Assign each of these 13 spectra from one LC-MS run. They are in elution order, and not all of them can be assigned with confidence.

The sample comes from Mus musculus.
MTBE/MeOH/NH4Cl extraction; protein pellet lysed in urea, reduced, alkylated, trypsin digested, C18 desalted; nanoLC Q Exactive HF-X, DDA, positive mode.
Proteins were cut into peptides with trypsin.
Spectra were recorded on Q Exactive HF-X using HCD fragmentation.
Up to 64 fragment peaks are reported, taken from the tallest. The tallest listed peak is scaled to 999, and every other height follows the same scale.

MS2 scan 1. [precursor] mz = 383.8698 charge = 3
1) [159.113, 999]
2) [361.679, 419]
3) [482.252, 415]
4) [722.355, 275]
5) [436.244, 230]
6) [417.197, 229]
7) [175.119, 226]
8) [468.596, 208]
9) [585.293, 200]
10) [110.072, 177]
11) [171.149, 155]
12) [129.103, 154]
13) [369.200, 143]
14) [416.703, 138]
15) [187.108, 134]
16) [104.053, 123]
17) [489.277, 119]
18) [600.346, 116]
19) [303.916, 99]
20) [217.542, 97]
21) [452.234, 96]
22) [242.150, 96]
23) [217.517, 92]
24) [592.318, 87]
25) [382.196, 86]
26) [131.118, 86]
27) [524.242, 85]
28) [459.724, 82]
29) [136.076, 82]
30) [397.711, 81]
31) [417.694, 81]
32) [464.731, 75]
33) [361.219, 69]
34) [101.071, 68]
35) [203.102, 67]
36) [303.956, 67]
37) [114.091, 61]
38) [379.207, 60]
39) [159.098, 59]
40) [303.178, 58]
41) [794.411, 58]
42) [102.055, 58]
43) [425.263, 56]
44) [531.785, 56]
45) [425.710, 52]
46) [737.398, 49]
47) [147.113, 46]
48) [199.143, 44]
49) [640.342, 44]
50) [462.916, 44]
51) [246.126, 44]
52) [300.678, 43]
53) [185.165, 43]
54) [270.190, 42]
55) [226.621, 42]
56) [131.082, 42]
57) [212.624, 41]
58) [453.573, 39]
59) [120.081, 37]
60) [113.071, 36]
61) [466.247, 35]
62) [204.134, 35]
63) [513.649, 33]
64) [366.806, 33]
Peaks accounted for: y1 +R at 175.119, y3 +HL at 425.263, y4 +C[Carbamidomethyl] at 585.293, y5 +H at 722.355, y5^2 at 361.679, y6^2 +Q at 425.710, y7^2 +L at 482.252, y8^2 +V at 531.785, b2 +SV at 187.108, y6-NH3^2 at 417.197, a2 at 159.113, int(LQ) at 242.150, int(LQH) at 379.207, immonium Q at 101.071, immonium H at 110.072
Best match: SVLQHC[Carbamidomethyl]HLR (99%)

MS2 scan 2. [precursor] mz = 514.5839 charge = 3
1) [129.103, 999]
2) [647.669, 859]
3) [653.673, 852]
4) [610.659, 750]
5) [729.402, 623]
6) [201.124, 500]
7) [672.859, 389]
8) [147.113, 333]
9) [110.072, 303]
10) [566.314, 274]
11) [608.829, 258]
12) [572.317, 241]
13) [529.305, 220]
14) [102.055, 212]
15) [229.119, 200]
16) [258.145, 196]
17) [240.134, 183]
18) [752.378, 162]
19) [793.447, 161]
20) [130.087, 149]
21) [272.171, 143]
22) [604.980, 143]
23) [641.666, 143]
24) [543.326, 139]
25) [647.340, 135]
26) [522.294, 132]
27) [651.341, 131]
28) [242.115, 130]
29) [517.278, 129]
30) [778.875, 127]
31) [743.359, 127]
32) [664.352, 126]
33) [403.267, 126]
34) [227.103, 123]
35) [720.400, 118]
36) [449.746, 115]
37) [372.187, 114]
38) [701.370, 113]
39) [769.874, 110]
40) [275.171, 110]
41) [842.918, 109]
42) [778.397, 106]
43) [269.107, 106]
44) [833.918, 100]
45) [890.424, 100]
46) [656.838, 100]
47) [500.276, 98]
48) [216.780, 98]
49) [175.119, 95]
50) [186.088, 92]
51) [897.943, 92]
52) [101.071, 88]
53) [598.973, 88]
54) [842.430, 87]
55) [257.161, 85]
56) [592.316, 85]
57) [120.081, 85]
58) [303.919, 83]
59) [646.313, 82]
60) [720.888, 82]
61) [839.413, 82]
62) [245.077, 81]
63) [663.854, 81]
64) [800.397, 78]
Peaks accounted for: y1 +K at 147.113, y4 +FVE at 522.294, y5 +E at 651.341, y6 +T at 752.378, y7 +S at 839.413, y1-NH3 at 130.087, y2-H2O at 258.145, a2 at 129.103, immonium E at 102.055, immonium F at 120.081
Best match: VGKEDSSSTEFVEK (90%)

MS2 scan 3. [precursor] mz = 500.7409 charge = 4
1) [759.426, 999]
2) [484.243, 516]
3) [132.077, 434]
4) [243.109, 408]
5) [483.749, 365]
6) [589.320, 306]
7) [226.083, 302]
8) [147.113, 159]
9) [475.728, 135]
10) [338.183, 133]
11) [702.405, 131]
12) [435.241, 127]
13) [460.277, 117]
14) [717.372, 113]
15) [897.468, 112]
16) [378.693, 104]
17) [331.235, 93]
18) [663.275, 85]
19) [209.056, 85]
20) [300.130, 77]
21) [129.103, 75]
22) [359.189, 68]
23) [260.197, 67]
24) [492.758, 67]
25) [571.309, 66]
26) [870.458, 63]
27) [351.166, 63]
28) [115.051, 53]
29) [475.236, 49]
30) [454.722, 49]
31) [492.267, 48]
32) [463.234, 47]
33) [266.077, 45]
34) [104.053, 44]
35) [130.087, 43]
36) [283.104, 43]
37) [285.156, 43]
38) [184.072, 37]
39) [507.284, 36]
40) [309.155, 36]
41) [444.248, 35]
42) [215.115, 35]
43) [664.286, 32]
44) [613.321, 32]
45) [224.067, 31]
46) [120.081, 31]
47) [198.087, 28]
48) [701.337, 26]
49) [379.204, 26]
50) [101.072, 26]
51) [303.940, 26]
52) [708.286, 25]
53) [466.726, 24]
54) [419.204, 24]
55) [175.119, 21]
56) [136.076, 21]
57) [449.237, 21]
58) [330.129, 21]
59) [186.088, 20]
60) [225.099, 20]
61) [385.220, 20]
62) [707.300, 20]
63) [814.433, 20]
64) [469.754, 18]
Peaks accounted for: y1 +K at 147.113, y3 +TM at 379.204, b10^2 at 507.284, y1-H2O at 129.103, y1-NH3 at 130.087, y13-NH3^2 at 707.300, immonium Q at 101.072, immonium M at 104.053
Best match: KGRPMVISSGM[Oxidation]QSMDTMK (30%); KGRPMVISSGMQSM[Oxidation]DTMK (25%); anything else (45%)
Probably co-isolated: NQGIEEALK, charge 2, m/z 501.27; its peaks: b2 at 243.109, y2 at 260.197, b3 at 300.130, y3 at 331.235, y4 at 460.277, y5 at 589.320, y6 at 702.405, y7 at 759.426

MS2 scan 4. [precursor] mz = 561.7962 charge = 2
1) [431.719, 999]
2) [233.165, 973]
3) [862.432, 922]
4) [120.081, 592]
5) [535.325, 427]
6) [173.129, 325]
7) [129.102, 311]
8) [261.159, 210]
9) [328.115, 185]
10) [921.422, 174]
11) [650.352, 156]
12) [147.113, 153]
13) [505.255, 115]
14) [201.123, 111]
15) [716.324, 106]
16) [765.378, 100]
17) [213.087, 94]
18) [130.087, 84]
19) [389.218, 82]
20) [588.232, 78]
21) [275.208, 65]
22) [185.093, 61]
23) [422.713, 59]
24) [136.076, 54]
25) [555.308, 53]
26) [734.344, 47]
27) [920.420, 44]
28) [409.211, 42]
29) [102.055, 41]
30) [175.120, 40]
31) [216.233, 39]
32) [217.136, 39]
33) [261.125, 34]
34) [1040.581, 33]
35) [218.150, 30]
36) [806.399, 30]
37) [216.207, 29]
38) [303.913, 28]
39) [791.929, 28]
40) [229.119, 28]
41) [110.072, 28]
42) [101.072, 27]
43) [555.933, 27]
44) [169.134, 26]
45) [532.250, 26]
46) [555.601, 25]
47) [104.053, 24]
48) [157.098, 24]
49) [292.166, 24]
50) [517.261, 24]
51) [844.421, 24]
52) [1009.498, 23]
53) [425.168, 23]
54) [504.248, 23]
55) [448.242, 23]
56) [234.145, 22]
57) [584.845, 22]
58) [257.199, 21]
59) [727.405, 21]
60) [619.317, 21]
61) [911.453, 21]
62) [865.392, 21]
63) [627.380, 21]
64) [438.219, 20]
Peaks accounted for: y1 +K at 147.113, y2 +K at 275.208, y4 +PY at 535.325, y5 +D at 650.352, y6 +D at 765.378, y7 +P at 862.432, y7^2 at 431.719, y8 +F at 1009.498, y8^2 at 505.255, b2 +LF at 261.159, y1-H2O at 129.102, y1-NH3 at 130.087, y2-H2O at 257.199, y7-H2O at 844.421, y7-H2O^2 at 422.713, a2 at 233.165, int(PD-CO) at 185.093, int(PD) at 213.087, int(PY) at 261.125, int(YK) at 292.166, int(PDD) at 328.115, int(PYK) at 389.218, int(PDDP) at 425.168, int(DPYK) at 504.248, int(PDDPY) at 588.232, int(PDDPYK) at 716.324, immonium F at 120.081, immonium Y at 136.076
Best match: LFPDDPYKK (99%)

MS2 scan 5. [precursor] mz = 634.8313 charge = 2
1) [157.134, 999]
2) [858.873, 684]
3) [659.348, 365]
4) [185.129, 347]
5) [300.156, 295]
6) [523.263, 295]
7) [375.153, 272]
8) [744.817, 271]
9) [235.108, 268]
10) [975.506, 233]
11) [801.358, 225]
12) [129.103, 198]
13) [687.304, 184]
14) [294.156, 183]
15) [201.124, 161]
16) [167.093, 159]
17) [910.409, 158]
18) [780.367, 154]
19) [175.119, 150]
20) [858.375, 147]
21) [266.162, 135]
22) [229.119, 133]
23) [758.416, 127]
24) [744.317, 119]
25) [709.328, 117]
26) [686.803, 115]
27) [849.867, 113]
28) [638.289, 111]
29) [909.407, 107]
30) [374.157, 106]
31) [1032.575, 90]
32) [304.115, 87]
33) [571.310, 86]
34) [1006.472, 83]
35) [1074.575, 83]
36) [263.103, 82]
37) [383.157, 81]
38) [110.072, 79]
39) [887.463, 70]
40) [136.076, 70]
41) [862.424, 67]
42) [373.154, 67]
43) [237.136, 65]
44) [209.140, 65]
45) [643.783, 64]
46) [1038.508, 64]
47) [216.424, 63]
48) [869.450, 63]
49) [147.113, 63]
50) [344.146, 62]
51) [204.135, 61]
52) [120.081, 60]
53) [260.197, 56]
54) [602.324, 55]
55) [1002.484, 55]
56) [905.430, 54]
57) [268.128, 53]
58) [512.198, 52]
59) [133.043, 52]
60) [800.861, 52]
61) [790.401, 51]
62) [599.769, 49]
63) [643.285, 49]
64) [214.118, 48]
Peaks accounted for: y1 +R at 175.119, y6 at 602.324, y7 +G at 659.348, b2 +VN at 214.118, y11-NH3 at 1038.508
Best match: VNPDAIGGEALGR (90%)
Probably co-isolated: ALDLDSSC[Carbamidomethyl]KEAADGYQR, charge 3, m/z 633.62; its peaks: b2 at 185.129, b3 at 300.156, y4 at 523.263, y5 at 638.289, y6 at 709.328, y7 at 780.367, y8 at 909.407

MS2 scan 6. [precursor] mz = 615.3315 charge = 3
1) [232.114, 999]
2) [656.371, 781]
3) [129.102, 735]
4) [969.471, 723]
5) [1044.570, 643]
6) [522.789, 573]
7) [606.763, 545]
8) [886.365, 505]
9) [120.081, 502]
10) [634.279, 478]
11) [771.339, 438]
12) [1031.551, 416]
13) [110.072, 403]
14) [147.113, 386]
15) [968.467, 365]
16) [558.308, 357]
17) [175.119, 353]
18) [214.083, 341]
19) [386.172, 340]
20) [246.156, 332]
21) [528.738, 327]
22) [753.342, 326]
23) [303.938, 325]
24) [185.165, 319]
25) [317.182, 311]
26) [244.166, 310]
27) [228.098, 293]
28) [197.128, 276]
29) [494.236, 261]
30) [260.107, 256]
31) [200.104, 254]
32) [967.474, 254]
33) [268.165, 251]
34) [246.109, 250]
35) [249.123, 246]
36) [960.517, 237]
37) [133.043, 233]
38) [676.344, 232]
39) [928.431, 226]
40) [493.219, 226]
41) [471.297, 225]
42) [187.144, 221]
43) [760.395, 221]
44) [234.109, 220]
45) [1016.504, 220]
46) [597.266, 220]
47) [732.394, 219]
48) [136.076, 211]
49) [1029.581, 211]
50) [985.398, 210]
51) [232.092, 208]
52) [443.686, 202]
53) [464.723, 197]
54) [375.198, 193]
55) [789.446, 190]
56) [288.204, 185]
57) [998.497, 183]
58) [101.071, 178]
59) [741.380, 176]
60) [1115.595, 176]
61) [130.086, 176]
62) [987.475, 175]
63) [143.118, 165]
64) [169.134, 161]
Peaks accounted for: y1 +R at 175.119, y7 at 789.446, y10 +PSA at 1044.570, y10^2 at 522.789, y11 +A at 1115.595, y11^2 at 558.308, y13^2 +PV at 656.371, b3 +SSG at 232.092, b3-H2O at 214.083, immonium H at 110.072
Best match: SSGLSTPVAPSAGHLAHVR (90%)

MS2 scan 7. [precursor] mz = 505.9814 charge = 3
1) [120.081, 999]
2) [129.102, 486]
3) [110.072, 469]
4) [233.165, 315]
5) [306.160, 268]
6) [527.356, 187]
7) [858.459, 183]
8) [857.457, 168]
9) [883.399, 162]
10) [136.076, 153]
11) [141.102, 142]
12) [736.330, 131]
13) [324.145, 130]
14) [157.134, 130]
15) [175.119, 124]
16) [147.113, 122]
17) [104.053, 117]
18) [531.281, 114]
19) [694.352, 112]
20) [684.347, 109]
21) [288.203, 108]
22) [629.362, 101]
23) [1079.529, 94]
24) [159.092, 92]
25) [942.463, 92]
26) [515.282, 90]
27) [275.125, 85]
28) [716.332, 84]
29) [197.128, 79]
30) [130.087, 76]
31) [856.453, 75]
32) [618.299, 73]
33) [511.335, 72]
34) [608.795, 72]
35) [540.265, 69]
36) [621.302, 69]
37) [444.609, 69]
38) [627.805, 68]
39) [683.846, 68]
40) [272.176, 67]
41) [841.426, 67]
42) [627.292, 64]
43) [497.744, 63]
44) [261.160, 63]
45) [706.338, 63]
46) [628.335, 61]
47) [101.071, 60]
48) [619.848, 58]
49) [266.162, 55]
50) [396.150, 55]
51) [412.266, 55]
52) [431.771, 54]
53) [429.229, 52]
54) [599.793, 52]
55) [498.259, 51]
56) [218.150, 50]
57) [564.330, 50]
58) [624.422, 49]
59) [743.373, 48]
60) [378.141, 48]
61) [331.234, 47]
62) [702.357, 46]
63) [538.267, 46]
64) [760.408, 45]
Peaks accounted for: y1 +K at 147.113, y2 +A at 218.150, y3 +I at 331.234, y5 +PV at 527.356, y12^3 at 444.609, b5 at 564.330, y1-H2O at 129.102, y1-NH3 at 130.087, b7-NH3 at 760.408, a2 at 157.134, immonium H at 110.072
Best match: AIHNKVNIVPVIAK (90%)
Probably co-isolated: KFDLSDMR, charge 2, m/z 506.25; its peaks: y1 at 175.119, y2 at 306.160, y5 at 621.302, b6 at 706.338, y6 at 736.330, y7 at 883.399

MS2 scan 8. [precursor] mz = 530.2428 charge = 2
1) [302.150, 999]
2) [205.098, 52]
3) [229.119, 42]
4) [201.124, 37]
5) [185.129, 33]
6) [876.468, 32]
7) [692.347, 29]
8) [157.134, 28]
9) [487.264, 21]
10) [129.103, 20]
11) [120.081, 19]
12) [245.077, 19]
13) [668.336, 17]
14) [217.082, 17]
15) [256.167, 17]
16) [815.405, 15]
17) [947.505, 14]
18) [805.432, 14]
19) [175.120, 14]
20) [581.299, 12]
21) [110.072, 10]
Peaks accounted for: y1 +R at 175.120, y5 at 581.299, y6 +S at 668.336, y7 +F at 815.405, b2 +DE at 245.077, a2 at 217.082, immonium F at 120.081
Best match: DEFSTFGTR (90%)
Probably co-isolated: LAALSIEESK, charge 2, m/z 530.80; its peaks: b2 at 185.129, b3 at 256.167, y6 at 692.347, y7 at 805.432, y8 at 876.468, y9 at 947.505

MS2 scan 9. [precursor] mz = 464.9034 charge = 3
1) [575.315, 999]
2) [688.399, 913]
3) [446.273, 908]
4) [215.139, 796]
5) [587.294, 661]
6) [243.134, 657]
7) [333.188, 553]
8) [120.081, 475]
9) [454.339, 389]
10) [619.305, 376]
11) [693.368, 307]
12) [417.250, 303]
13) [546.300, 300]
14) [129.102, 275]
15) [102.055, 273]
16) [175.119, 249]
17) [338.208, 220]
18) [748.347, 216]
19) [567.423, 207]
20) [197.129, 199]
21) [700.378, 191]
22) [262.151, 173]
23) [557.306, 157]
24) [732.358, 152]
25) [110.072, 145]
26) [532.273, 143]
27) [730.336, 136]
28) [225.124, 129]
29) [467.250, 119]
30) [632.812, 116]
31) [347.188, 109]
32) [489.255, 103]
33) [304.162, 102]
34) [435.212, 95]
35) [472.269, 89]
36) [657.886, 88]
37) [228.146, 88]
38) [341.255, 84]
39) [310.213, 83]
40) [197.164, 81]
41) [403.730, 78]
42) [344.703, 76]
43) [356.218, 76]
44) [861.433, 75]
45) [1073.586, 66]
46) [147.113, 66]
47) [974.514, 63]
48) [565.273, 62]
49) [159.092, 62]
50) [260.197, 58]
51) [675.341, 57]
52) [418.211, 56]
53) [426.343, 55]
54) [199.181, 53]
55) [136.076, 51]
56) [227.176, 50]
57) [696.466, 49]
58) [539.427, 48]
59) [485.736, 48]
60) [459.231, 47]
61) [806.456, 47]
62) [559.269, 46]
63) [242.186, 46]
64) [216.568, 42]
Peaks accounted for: y1 +R at 175.119, y4 +AGW at 489.255, y5 +W at 675.341, y6 +G at 732.358, y7^2 +H at 435.212, y8^2 +T at 485.736, y9^2 +F at 559.269, y10^2 +F at 632.812, precursor-NH3^3 at 459.231, immonium H at 110.072, immonium F at 120.081, immonium W at 159.092
Best match: KFFTHGWAGWR (90%)
Probably co-isolated: RAPFDLFENRK, charge 3, m/z 464.92; its peaks: y1 at 147.113, b2 at 228.146, b4 at 472.269, y4 at 546.300, b5 at 587.294, y5 at 693.368, b6 at 700.378, y6 at 806.456

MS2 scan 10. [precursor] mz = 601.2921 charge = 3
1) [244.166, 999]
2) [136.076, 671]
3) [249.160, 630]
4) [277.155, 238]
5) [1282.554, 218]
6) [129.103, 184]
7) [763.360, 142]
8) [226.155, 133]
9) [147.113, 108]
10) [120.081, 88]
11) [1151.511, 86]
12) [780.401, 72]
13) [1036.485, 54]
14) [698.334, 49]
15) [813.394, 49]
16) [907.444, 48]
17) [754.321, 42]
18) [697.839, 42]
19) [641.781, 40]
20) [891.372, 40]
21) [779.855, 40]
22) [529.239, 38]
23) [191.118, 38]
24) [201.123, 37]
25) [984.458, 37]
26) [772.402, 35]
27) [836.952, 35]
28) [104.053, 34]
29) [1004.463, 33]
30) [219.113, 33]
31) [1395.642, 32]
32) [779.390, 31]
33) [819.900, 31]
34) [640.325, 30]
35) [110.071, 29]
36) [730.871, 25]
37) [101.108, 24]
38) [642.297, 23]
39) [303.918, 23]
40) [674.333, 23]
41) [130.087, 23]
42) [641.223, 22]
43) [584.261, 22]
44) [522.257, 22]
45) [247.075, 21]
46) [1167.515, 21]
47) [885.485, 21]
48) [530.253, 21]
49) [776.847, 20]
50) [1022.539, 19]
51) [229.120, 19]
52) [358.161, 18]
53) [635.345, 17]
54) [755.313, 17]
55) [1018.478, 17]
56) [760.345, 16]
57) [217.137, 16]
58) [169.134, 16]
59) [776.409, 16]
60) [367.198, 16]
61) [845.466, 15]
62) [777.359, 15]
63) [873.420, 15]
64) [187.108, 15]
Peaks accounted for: y1 +K at 147.113, y2 +P at 244.166, y4 +YD at 522.257, y5 +I at 635.345, y6 +H at 772.402, y7 +L at 885.485, y8 +H at 1022.539, y11^2 +EGA at 640.325, y12^2 +D at 697.839, y13^2 +M at 763.360, y14^2 +L at 819.900, b2 +YL at 277.155, b13^2 at 779.855, y1-H2O at 129.103, y1-NH3 at 130.087, y2-H2O at 226.155, a2 at 249.160, int(MD) at 247.075, int(HIYD) at 529.239, immonium K at 101.108, immonium M at 104.053, immonium H at 110.071, immonium Y at 136.076
Best match: YLMDEGAHLHIYDPK (99%)

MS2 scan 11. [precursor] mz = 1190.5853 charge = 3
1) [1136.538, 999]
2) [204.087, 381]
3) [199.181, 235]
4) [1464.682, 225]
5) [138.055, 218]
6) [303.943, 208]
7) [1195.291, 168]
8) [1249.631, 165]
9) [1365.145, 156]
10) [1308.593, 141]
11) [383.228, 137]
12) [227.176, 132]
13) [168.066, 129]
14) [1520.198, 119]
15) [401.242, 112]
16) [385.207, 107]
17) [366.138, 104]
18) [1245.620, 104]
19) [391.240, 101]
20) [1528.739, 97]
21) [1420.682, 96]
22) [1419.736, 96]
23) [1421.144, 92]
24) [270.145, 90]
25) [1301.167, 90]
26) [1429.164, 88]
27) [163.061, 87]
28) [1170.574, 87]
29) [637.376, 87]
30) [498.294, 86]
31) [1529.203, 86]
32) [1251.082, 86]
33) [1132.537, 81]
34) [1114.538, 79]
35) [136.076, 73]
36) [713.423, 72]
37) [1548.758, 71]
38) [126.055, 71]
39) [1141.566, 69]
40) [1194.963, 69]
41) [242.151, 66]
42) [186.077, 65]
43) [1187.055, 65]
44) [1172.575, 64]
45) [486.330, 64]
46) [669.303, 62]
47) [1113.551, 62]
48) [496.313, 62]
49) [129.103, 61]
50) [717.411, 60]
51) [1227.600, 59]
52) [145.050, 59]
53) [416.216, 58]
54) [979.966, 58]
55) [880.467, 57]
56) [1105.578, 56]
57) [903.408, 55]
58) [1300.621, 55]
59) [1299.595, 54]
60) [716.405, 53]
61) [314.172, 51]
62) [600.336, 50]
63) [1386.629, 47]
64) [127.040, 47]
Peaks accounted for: y3 +LMK at 391.240, y5 +FV at 637.376, y11 at 1299.595, y12 +S at 1386.629, y21^2 at 1187.055, y22^2 +Q at 1251.082, y23^2 +D at 1308.593, y24^2 +L at 1365.145, y25^2 +Q at 1429.164, y26^2 +A at 1464.682, y27^2 +Q at 1528.739, b2 +LI at 227.176, b4 +SS at 401.242, b7 +LQA at 713.423, y1-H2O at 129.103, y27-NH3^2 at 1520.198, b4-H2O at 383.228, b5-H2O at 496.313, b22-H2O^2 at 1170.574, a2 at 199.181, int(SSLQ) at 416.216
Best match: LISSLQAQLDQSEQASQLDKSSAEMEDFVLMK (90%)

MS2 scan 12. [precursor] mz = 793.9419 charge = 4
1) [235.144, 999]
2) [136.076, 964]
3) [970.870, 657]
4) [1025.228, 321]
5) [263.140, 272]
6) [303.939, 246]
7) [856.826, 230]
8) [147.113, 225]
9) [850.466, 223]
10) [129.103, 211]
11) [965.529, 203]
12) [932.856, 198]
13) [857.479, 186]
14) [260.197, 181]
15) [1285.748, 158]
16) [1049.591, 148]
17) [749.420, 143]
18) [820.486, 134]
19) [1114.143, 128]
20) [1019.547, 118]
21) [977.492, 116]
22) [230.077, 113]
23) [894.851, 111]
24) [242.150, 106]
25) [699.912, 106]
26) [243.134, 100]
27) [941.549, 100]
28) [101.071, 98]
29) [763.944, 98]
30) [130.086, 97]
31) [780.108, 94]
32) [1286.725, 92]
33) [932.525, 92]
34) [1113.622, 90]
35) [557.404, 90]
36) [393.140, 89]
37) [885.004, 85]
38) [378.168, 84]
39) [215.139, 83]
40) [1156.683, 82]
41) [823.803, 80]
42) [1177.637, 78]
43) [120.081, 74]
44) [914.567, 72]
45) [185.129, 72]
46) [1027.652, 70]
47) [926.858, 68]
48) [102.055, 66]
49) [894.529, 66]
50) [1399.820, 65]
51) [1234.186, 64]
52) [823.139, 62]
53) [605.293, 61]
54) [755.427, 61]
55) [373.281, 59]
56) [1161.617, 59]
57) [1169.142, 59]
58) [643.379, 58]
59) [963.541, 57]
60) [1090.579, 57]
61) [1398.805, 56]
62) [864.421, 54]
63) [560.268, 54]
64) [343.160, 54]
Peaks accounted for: y1 +K at 147.113, y2 +L at 260.197, y3 +L at 373.281, y5 +LA at 557.404, y8 +NKD at 914.567, y9 +L at 1027.652, y10 +E at 1156.683, y11 +E at 1285.748, y11^2 at 643.379, y12 +I at 1398.805, y12^2 at 699.912, y13^2 +Q at 763.944, y14^2 +I at 820.486, y15^2 +E at 885.004, y16^2 +L at 941.549, y18^2 +TD at 1049.591, y19^2 +K at 1113.622, y21^2 +LQ at 1234.186, y21^3 at 823.139, y22^3 +T at 856.826, y23^3 +L at 894.529, y24^3 +N at 932.525, y25^3 +D at 970.870, y26^3 +Y at 1025.228, b2 +VY at 263.140, b3 +D at 378.168, b5 +NL at 605.293, y1-H2O at 129.103, y1-NH3 at 130.086, y13-NH3^2 at 755.427, y20-NH3^2 at 1169.142, a2 at 235.144, int(LA) at 185.129, int(LT) at 215.139, int(DN) at 230.077, int(LQ) at 242.150, int(LE) at 243.134, int(DNL) at 343.160, int(YDN) at 393.140, immonium Q at 101.071, immonium E at 102.055, immonium Y at 136.076, y24^3 M+1 at 932.856, y12 M+1 at 1399.820
Best match: VYDNLTLQKTDLEIQIEELNKDLALLK (99%)

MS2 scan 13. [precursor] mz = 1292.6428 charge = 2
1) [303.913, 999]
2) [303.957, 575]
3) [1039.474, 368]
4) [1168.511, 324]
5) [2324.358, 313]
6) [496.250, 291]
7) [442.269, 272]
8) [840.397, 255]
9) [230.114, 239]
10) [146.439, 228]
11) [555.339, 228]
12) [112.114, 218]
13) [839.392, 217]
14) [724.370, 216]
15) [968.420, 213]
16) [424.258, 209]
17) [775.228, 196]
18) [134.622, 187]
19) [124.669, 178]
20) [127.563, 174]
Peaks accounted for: y4 at 496.250, y6 +DL at 724.370, y7 +D at 839.392, y8 +E at 968.420, y9 +A at 1039.474, y10 +E at 1168.511, b4 at 442.269, b5 +I at 555.339, b4-H2O at 424.258
Best match: VLTQIGTSIQDFLEAEDDLSSFR (90%)